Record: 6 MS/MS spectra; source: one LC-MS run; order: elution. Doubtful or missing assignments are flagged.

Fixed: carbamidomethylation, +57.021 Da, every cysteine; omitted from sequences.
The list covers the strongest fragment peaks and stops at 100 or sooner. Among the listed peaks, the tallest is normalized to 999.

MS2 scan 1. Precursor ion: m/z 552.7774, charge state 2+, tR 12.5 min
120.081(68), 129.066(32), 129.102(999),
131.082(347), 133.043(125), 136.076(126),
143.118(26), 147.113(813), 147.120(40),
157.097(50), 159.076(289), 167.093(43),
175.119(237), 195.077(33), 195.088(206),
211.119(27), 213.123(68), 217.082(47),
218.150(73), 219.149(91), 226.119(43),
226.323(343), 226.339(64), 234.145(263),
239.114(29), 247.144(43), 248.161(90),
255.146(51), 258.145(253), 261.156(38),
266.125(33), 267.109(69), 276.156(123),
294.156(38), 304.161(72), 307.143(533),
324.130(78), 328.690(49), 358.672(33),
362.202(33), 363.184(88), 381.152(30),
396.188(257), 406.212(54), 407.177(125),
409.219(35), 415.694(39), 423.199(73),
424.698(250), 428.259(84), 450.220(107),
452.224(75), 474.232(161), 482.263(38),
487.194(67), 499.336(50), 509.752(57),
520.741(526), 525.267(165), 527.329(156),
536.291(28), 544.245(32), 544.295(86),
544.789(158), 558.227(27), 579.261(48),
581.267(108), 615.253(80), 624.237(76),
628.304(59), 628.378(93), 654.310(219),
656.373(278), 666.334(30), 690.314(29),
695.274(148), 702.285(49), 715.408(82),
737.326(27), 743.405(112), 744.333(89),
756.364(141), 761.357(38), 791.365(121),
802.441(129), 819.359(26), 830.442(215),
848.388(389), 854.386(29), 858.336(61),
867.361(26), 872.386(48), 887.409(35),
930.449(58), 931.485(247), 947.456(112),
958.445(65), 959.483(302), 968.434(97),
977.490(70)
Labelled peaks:
147.113  y1 +K
218.150  y2 +A
628.304  b6
756.364  b7 +Q
887.409  b8 +M
958.445  b9 +A
129.102  y1-H2O
211.119  b2-NH3
930.449  a9
Assignment: ARAEAEQMAK (confidence 0.40); else other (confidence 0.60)
Probably co-isolated: SAVGHEYQSK/2 at m/z 553.27, with b2 159.076, y2 234.145, b3 258.145, y3 362.202, b5 452.224, y4 525.267, b6 581.267, y5 654.310, b7 744.333, y6 791.365, y7 848.388, b8 872.386, y8 947.456

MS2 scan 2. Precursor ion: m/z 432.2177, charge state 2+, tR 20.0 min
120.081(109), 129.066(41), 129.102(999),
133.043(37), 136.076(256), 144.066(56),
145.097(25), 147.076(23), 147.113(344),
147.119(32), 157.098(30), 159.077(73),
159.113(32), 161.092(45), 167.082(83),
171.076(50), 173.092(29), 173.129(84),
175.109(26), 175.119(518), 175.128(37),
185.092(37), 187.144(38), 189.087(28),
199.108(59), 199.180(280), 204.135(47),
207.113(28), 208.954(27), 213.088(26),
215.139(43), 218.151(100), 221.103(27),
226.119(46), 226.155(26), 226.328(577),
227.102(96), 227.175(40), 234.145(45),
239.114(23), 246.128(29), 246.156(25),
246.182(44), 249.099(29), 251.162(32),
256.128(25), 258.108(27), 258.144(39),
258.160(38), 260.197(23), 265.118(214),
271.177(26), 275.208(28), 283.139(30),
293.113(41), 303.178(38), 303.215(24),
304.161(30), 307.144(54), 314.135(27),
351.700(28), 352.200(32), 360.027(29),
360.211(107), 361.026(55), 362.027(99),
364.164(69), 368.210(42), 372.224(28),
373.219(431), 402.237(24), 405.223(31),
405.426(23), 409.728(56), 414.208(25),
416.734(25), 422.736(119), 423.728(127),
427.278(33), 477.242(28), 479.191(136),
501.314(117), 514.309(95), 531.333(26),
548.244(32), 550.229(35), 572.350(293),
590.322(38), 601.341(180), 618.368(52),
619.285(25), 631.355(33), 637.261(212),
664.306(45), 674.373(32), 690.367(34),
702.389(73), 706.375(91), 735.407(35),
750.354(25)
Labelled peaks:
147.113  y1 +K
550.229  y4 +DCQ
637.261  y5 +S
227.175  b2 +IL
129.102  y1-H2O
258.144  y2-NH3
199.180  a2
133.043  imm. C(cam)
Assignment: ILSDCQK (confidence 0.25); else KEECLGK (confidence 0.20); else other (confidence 0.55)
The evidence is split between these peptides.

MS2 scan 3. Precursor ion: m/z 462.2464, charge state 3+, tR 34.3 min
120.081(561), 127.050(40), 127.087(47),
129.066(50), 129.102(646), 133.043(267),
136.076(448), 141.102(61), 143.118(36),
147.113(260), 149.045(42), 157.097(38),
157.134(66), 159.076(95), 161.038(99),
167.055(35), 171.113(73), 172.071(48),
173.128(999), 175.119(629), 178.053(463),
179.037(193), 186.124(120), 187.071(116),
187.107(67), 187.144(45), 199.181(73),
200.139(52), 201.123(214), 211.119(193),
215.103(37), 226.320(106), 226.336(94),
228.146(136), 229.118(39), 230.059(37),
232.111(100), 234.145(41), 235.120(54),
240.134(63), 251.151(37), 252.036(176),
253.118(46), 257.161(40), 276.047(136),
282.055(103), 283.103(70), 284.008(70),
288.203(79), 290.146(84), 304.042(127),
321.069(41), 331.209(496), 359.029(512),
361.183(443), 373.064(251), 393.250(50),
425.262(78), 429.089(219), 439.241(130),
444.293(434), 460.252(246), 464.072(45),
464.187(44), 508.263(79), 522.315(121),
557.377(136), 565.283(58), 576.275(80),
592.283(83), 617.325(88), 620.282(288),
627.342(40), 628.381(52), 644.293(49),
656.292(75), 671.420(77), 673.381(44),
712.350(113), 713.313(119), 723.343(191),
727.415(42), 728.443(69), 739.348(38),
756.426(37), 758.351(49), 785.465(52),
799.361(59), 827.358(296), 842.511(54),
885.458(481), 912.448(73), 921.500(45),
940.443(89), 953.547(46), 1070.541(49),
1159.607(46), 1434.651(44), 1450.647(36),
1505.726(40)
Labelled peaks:
175.119  y1 +R
331.209  y3 +GV
444.293  y4 +L
557.377  y5 +L
671.420  y6 +N
728.443  y7 +G
785.465  y8 +G
228.146  b2 +AR
439.241  b4 +PN
656.292  b6 +CG
713.313  b7 +G
827.358  b8 +N
940.443  b9 +L
257.161  y2-NH3
211.119  b2-NH3
799.361  a8
912.448  a9
133.043  imm. C(cam)
Assignment: ARPNCGGNLLGVR isolated at M+1 (confidence 0.90)
Formula: C56H98N22O17S
Theoretical neutral mass: 1382.7201 Da
Explained intensity: 24%

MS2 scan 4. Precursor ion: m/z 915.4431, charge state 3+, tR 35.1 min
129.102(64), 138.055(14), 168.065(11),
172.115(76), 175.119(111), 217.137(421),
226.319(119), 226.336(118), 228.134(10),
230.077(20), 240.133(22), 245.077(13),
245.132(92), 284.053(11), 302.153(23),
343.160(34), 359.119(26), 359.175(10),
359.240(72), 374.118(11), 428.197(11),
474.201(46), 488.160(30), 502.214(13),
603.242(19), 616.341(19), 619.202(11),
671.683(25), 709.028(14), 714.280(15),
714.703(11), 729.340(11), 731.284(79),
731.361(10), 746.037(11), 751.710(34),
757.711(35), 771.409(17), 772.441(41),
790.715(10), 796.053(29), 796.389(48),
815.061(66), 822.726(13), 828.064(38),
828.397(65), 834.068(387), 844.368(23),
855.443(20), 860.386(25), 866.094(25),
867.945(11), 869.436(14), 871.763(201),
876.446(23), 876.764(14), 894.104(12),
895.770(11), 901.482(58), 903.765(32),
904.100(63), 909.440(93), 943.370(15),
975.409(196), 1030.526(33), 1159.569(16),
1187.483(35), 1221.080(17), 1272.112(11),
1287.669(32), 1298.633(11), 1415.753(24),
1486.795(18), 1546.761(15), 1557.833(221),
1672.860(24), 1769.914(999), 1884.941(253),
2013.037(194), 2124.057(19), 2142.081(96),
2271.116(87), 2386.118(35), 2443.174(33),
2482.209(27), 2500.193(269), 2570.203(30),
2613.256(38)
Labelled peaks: nothing assigned
Assignment: unknown

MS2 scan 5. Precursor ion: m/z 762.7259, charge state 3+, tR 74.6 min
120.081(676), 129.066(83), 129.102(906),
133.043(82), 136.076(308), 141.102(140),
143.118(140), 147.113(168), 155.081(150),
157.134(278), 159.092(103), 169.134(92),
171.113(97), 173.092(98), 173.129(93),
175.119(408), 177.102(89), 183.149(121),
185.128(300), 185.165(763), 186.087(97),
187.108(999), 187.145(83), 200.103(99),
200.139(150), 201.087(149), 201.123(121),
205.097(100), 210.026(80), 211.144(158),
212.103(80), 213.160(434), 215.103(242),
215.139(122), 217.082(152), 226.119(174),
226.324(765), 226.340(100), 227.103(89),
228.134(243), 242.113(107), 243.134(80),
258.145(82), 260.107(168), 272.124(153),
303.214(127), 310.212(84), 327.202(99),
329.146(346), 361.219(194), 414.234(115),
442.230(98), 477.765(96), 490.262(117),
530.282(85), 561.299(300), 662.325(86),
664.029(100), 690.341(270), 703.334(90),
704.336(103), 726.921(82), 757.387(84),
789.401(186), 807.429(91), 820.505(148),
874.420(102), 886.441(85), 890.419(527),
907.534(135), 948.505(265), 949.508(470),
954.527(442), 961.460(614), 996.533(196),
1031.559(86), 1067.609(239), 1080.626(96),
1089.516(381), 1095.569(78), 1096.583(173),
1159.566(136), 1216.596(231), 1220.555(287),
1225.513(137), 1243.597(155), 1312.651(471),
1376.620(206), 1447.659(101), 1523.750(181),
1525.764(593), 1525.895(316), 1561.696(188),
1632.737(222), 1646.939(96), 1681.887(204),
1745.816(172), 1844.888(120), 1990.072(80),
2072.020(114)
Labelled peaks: nothing assigned
Assignment: no reliable match
Seems to contain ions of: DVGGIVLANACGPCIGQWDRK/3 at m/z 762.71, with y1 147.113, b2 215.103, b3 272.124, y2 303.214, b4 329.146, b5 442.230, y6 789.401, y9 1159.566, y10 1216.596, y11 1376.620, y12 1447.659, y13 1561.696, y14 1632.737, y15 1745.816, y16 1844.888, y19 2072.020

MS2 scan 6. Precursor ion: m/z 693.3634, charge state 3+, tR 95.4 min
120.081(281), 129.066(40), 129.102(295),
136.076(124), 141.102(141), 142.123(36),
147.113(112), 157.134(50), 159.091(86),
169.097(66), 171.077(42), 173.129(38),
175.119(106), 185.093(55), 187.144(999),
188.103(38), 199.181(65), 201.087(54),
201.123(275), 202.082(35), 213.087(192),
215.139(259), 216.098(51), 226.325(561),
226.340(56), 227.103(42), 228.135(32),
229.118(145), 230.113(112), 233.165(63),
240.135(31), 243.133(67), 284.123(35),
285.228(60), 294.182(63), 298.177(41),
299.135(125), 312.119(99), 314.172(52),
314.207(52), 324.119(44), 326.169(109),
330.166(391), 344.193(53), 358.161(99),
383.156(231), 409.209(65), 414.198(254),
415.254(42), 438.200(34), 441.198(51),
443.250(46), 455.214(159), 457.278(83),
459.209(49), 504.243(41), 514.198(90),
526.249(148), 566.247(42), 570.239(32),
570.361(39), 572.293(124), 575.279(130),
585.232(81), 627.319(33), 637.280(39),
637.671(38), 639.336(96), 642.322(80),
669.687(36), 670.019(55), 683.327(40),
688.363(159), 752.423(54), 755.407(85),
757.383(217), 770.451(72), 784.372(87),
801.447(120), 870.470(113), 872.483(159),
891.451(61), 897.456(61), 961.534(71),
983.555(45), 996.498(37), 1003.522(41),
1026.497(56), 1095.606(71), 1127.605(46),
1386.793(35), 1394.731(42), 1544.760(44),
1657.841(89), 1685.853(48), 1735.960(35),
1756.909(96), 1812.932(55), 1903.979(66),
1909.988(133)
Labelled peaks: nothing assigned
Assignment: no reliable match

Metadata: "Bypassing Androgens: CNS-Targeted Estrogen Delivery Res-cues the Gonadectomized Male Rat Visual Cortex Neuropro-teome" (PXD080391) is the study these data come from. The analysed material came from Rattus norvegicus. Experimental condition: strain: Brown Norway; material: visual cortex; treatment: orchiectomy. The proteins were cleaved with trypsin. The experiment used Orbitrap Exploris 480 as its mass spectrometer.